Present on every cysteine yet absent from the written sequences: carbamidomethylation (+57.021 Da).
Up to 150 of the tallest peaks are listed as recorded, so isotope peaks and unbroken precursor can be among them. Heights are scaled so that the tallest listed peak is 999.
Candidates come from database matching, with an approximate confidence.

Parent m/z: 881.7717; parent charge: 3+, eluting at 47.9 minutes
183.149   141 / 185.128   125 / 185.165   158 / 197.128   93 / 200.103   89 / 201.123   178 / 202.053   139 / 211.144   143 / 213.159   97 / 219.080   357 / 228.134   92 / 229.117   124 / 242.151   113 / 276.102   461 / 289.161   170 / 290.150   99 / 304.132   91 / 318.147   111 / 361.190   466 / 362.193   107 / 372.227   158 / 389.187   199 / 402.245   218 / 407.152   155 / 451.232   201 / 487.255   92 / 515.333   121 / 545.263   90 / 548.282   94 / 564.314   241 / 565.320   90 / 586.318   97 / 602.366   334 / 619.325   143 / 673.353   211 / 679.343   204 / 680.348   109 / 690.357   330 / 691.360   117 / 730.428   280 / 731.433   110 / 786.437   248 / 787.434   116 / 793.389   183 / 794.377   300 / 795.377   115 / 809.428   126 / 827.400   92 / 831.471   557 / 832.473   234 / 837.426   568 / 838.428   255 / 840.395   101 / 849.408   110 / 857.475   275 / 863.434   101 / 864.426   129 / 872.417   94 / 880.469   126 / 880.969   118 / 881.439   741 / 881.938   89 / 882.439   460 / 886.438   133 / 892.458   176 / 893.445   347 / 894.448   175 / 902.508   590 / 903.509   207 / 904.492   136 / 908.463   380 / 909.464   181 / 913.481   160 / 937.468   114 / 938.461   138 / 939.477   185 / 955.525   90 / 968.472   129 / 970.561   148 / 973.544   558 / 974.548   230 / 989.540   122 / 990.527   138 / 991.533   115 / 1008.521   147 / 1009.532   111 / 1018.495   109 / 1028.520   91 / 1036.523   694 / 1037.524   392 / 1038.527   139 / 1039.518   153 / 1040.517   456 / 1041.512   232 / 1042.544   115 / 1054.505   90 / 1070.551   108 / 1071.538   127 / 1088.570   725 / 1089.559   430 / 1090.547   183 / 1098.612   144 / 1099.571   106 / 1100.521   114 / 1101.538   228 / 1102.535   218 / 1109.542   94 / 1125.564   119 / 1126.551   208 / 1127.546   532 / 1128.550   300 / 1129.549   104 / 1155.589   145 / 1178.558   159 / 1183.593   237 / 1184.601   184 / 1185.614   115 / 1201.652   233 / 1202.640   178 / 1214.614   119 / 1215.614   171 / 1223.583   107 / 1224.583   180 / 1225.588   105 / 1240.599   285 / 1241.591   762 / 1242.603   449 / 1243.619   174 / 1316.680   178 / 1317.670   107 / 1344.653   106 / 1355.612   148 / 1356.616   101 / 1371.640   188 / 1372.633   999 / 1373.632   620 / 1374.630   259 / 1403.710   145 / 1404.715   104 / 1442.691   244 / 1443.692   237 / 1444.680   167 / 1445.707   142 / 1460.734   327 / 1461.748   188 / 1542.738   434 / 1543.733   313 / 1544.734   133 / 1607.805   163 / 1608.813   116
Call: YREVAAFAQFGSDLDAATQSLLNR
How sure: near certain, 99%
Mods: none | Precursor error: -5.9 ppm | Intensity explained: 40% | Bond coverage: 19 of 23 | Source protein: ATP synthase subunit alpha (PMEA_00011103, A0AAU9VMV7) | Observed mass: 2642.293 Da | Termini: one end was not made by the enzyme | Order not fixed by the main ion series: Y1-V4, N23-R24
Explained peaks:
242.151 → int(VAA)
289.161 → y2
290.150 → int(AAF)
361.190 → int(AAFA)
362.193 → int(AAFA) isotope
402.245 → y3
515.333 → y4
548.282 → b4
602.366 → y5
619.325 → b5
690.357 → b6
691.360 → b6 isotope
730.428 → y6
731.433 → y6 isotope
809.428 → a7
831.471 → y7
832.473 → y7 isotope
837.426 → b7
838.428 → b7 isotope
880.469 → a8
902.508 → y8
903.509 → y8 isotope
908.463 → b8
909.464 → b8 isotope
955.525 → y9-H2O
968.472 → y18-H2O++
973.544 → y9
974.548 → y9 isotope
1008.521 → a9
1009.532 → a9 isotope
1036.523 → b9
1037.524 → b9 isotope
1038.527 → b9 2nd isotope
1039.518 → y20-H2O++
1070.551 → y10-H2O
1071.538 → y10-NH3
1088.570 → y10
1089.559 → y21-NH3++
1155.589 → a10
1183.593 → b10
1184.601 → b10 isotope
1185.614 → b10 2nd isotope
1201.652 → y11
1223.583 → b11-NH3
1240.599 → b11
1316.680 → y12
1403.710 → y13
1404.715 → y13 isotope
1442.691 → b13
1443.692 → b13 isotope
1460.734 → y14
1461.748 → y14 isotope
1607.805 → y15
1608.813 → y15 isotope

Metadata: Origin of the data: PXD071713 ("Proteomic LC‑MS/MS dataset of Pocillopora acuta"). The sample was sourced from Pocillopora acuta. Experimental condition: material: whole larvae (pool of 10); time: stage 4 settler. The enzyme used for digestion was trypsin. The measurements used Q Exactive HF as the mass spectrometer and HCD for fragmentation.